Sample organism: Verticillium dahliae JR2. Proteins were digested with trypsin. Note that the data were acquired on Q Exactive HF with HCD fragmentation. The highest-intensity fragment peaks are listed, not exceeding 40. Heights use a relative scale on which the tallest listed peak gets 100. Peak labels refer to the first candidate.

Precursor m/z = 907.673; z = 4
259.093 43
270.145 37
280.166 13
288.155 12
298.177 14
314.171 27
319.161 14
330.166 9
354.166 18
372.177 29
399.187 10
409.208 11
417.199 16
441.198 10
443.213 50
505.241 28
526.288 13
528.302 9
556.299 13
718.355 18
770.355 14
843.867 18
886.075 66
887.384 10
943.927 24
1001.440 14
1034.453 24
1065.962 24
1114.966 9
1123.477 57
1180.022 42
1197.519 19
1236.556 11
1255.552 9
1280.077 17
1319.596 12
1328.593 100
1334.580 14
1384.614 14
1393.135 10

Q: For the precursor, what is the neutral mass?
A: Neutral mass = 4 × (m/z − 1.00728) = 3626.663 Da.

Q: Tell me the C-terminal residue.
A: The residue is lysine (K).

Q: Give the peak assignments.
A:
m/z 319.16: y3 +GDK
m/z 505.24: y4 +W
m/z 718.36: y6 +NV
m/z 417.20: y7^2+ +D
m/z 1034.45: y10 +GSG
m/z 1197.52: y11 +Y
m/z 1334.58: y12 +H
m/z 843.87: y15^2+ +SQH
m/z 943.93: y17^2+ +SI
m/z 1001.44: y18^2+ +D
m/z 1065.96: y19^2+ +E
m/z 1123.48: y20^2+ +D
m/z 1180.02: y21^2+ +L
m/z 1236.56: y22^2+ +L
m/z 1280.08: y23^2+ +S
m/z 1328.59: y24^2+ +P
m/z 886.08: y24^3+
m/z 1393.14: y25^2+ +E
m/z 314.17: b3 +AIE
m/z 443.21: b4 +E
m/z 556.30: b5 +L
m/z 1114.97: y20-NH3^2+
m/z 1319.60: y24-H2O^2+
m/z 1384.61: y25-NH3^2+
m/z 528.30: a5
m/z 259.09: int(EE)
m/z 270.15: int(LSS-H2O)
m/z 280.17: int(PSL-H2O)
m/z 288.16: int(LSS)
m/z 298.18: int(PSL)
m/z 330.17: int(ELS)
m/z 354.17: int(IEE-H2O)
m/z 372.18: int(IEE)
m/z 526.29: int(PSLLD)

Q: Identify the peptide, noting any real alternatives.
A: AIEELSSLEPSLLDEDSISQHHYGSGDNVWGDK
Reliability: 99%

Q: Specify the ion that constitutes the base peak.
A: The annotation at m/z 1328.593 is y24^2+, which stands for the last 24 residues (PSLLDEDSISQHHYGSGDNVWGDK), charge 2+.

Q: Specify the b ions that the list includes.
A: b3, b4 and b5.